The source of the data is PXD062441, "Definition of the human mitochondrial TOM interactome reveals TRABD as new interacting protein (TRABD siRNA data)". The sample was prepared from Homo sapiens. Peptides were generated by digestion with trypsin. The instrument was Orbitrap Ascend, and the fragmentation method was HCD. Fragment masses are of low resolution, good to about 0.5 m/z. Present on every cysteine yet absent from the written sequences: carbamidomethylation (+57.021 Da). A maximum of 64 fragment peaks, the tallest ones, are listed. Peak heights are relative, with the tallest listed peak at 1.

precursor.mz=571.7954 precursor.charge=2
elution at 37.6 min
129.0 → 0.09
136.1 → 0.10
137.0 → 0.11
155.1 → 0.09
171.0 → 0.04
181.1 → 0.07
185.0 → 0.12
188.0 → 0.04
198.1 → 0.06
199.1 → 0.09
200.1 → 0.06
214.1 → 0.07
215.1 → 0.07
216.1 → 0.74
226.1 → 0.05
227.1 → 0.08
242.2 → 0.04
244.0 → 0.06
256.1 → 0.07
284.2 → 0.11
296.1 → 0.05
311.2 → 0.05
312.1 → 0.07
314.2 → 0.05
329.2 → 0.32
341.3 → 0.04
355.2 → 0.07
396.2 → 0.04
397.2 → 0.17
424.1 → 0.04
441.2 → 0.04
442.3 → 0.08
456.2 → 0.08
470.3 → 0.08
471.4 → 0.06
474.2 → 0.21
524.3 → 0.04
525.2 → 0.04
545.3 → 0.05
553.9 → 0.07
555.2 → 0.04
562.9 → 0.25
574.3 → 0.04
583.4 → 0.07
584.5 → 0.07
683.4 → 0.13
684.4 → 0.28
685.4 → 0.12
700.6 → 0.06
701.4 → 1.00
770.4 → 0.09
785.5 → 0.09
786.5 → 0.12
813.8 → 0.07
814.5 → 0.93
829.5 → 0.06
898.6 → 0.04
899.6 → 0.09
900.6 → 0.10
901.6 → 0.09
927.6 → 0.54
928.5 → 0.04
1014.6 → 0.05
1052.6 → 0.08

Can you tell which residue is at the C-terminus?
Arginine [R].

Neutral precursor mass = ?
(m/z − 1.00728) × 2 = 1141.576 Da.

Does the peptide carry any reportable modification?
Yes, it bears a heavy SILAC label on R9.

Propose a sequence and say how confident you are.
1. TNLLQVCER[Label:13C(6)15N(4)] - firm

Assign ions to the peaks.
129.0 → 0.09 none
136.1 → 0.10 none
137.0 → 0.11 none
155.1 → 0.09 none
171.0 → 0.04 none
181.1 → 0.07 none
185.0 → 0.12 y1
188.0 → 0.04 a2
198.1 → 0.06 b2-H2O
199.1 → 0.09 b2-NH3
200.1 → 0.06 none
214.1 → 0.07 none
215.1 → 0.07 none
216.1 → 0.74 b2
226.1 → 0.05 none
227.1 → 0.08 none
242.2 → 0.04 none
244.0 → 0.06 none
256.1 → 0.07 none
284.2 → 0.11 none
296.1 → 0.05 y2-H2O
311.2 → 0.05 b3-H2O
312.1 → 0.07 b3-NH3
314.2 → 0.05 y2
329.2 → 0.32 b3
341.3 → 0.04 none
355.2 → 0.07 none
396.2 → 0.04 none
397.2 → 0.17 none
424.1 → 0.04 b4-H2O
441.2 → 0.04 none
442.3 → 0.08 b4
456.2 → 0.08 y3-H2O
470.3 → 0.08 none
471.4 → 0.06 none
474.2 → 0.21 y3
524.3 → 0.04 none
525.2 → 0.04 none
545.3 → 0.05 none
553.9 → 0.07 none
555.2 → 0.04 y4-H2O
562.9 → 0.25 parent-H2O 2+
574.3 → 0.04 none
583.4 → 0.07 none
584.5 → 0.07 none
683.4 → 0.13 y5-H2O
684.4 → 0.28 y5-NH3
685.4 → 0.12 y5-NH3 isotope
700.6 → 0.06 none
701.4 → 1.00 y5
770.4 → 0.09 none
785.5 → 0.09 none
786.5 → 0.12 none
813.8 → 0.07 none
814.5 → 0.93 y6
829.5 → 0.06 b7
898.6 → 0.04 none
899.6 → 0.09 none
900.6 → 0.10 none
901.6 → 0.09 none
927.6 → 0.54 y7
928.5 → 0.04 y7 isotope
1014.6 → 0.05 none
1052.6 → 0.08 none